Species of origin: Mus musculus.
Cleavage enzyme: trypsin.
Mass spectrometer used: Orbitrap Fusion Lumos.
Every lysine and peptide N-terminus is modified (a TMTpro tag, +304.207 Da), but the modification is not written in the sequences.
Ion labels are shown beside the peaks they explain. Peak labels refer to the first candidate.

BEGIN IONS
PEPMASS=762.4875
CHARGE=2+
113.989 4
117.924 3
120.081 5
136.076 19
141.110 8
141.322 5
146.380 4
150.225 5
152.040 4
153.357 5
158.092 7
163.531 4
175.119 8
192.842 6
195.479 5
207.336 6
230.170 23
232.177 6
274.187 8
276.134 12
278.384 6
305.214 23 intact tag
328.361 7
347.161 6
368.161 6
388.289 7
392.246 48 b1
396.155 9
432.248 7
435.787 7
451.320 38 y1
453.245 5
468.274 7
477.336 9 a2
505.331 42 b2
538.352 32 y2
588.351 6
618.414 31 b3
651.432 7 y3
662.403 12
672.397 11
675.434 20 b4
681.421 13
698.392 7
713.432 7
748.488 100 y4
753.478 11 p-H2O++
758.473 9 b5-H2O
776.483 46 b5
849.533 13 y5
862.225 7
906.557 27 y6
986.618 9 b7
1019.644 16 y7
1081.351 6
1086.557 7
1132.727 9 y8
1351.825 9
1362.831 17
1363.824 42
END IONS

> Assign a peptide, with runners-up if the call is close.
SILGTPLSK (high)

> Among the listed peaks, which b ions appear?
b1, b2, b3, b4, b5 and b7.

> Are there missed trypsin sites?
Missed sites: 0.

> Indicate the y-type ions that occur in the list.
y1, y2, y3, y4, y5, y6, y7 and y8.